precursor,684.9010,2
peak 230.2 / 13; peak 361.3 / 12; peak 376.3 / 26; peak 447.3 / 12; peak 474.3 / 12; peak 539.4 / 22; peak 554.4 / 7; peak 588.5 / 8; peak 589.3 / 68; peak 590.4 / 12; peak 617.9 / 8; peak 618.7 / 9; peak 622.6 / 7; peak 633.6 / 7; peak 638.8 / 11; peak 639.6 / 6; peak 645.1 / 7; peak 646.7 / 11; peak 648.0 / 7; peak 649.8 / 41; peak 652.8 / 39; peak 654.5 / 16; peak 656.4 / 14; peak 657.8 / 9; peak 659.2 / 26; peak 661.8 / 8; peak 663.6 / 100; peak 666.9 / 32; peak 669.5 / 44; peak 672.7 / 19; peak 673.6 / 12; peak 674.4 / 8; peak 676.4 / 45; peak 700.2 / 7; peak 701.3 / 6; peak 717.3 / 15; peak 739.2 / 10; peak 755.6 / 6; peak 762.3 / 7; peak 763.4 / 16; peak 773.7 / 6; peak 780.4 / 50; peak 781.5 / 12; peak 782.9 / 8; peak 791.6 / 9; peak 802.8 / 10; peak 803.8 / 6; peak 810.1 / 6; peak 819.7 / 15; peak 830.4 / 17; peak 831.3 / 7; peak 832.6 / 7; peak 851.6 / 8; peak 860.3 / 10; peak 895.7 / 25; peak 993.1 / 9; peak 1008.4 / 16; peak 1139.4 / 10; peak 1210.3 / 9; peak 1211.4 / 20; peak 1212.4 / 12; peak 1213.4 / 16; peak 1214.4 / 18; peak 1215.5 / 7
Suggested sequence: (tmt)-MLDQLYK(tmt)
Confidence in the match: near certain, 99%
Next best: none in contention
Modified residues: a TMT 6/10/11-plex tag on the N-terminus and a TMT 6/10/11-plex tag on K7 | Monoisotopic mass: 1367.7889 Da | Bond coverage: 6 of 6 | Source protein: Plexin-B1 (PLXNB1, O43157) | Organism: Homo sapiens | Observed mass: 1367.787 Da | Order taken from the database: none
Peaks accounted for:
peak 230.2 / 13 [?]; peak 361.3 / 12 [b1]; peak 376.3 / 26 [y1]; peak 447.3 / 12 [?]; peak 474.3 / 12 [b2]; peak 539.4 / 22 [y2]; peak 554.4 / 7 [?]; peak 588.5 / 8 [?]; peak 589.3 / 68 [b3]; peak 590.4 / 12 [b3 isotope]; peak 617.9 / 8 [?]; peak 618.7 / 9 [?]; peak 622.6 / 7 [?]; peak 633.6 / 7 [?]; peak 638.8 / 11 [?]; peak 639.6 / 6 [?]; peak 645.1 / 7 [?]; peak 646.7 / 11 [?]; peak 648.0 / 7 [?]; peak 649.8 / 41 [?]; peak 652.8 / 39 [?]; peak 654.5 / 16 [?]; peak 656.4 / 14 [?]; peak 657.8 / 9 [?]; peak 659.2 / 26 [?]; peak 661.8 / 8 [?]; peak 663.6 / 100 [?]; peak 666.9 / 32 [?]; peak 669.5 / 44 [?]; peak 672.7 / 19 [?]; peak 673.6 / 12 [?]; peak 674.4 / 8 [?]; peak 676.4 / 45 [?]; peak 700.2 / 7 [b4-NH3]; peak 701.3 / 6 [?]; peak 717.3 / 15 [b4]; peak 739.2 / 10 [?]; peak 755.6 / 6 [?]; peak 762.3 / 7 [?]; peak 763.4 / 16 [y4-NH3]; peak 773.7 / 6 [?]; peak 780.4 / 50 [y4]; peak 781.5 / 12 [y4 isotope]; peak 782.9 / 8 [?]; peak 791.6 / 9 [?]; peak 802.8 / 10 [?]; peak 803.8 / 6 [?]; peak 810.1 / 6 [?]; peak 819.7 / 15 [?]; peak 830.4 / 17 [b5]; peak 831.3 / 7 [b5 isotope]; peak 832.6 / 7 [?]; peak 851.6 / 8 [?]; peak 860.3 / 10 [?]; peak 895.7 / 25 [y5]; peak 993.1 / 9 [?]; peak 1008.4 / 16 [y6]; peak 1139.4 / 10 [?]; peak 1210.3 / 9 [?]; peak 1211.4 / 20 [?]; peak 1212.4 / 12 [?]; peak 1213.4 / 16 [?]; peak 1214.4 / 18 [?]; peak 1215.5 / 7 [?]

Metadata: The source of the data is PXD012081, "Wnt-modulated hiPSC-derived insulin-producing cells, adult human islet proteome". The sample derives from Homo sapiens. Sample details: run type: fraction series; material: hiPSC-derived pancreatic endocrine cells and adult pancreatic islets (mixed in TMT pool); extract: basic pH reversed-phase peptide fraction. The sample was digested using trypsin. Setup: Orbitrap Fusion, CID. Fragment m/z values are accurate only to about 0.5.